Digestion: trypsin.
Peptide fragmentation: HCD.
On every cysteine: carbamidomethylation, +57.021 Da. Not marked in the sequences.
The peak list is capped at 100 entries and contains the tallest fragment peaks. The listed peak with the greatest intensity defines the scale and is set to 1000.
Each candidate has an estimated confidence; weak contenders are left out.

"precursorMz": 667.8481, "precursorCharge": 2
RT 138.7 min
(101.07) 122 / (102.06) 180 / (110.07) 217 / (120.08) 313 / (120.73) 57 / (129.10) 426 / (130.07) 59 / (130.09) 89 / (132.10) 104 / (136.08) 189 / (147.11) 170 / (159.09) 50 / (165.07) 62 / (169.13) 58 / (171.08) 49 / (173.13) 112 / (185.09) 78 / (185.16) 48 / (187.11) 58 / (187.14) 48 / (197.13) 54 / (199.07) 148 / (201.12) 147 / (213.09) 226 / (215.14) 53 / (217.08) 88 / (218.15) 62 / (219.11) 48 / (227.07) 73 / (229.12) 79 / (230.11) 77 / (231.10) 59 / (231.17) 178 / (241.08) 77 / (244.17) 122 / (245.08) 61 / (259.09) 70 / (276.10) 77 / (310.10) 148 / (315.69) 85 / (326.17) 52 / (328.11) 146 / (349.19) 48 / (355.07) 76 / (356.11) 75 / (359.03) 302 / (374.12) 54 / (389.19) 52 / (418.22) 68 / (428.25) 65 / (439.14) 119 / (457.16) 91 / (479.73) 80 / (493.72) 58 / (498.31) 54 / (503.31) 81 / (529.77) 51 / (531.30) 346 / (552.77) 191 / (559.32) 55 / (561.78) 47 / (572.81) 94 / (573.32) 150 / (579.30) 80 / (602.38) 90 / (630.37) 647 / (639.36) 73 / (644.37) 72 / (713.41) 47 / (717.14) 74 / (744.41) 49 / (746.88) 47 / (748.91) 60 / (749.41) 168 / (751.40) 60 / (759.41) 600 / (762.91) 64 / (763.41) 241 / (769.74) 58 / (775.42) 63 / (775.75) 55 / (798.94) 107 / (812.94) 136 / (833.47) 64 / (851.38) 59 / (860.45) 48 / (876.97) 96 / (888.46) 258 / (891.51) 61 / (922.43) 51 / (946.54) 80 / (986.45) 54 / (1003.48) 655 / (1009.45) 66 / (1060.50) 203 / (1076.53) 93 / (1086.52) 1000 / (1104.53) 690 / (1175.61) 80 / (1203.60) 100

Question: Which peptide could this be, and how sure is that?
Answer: RFNIVEEDTVL (99%)

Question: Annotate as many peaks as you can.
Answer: {"1086.52": "b9-H2O", "1104.53": "b9", "1003.48": "b8", "630.37": "b5", "759.41": "b6", "531.30": "b4", "120.08": "imm F", "888.46": "b7", "552.77": "b9++", "102.06": "imm E", "231.17": "y2", "132.10": "y1", "1203.60": "b10", "1076.53": "a9", "602.38": "a5", "315.69": "b5++", "503.31": "a4", "1175.61": "a10", "356.11": "internal EED-H2O", "418.22": "b3", "374.12": "internal EED"}

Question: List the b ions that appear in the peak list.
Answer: b3, b4, b5, b6, b7, b8, b9 and b10.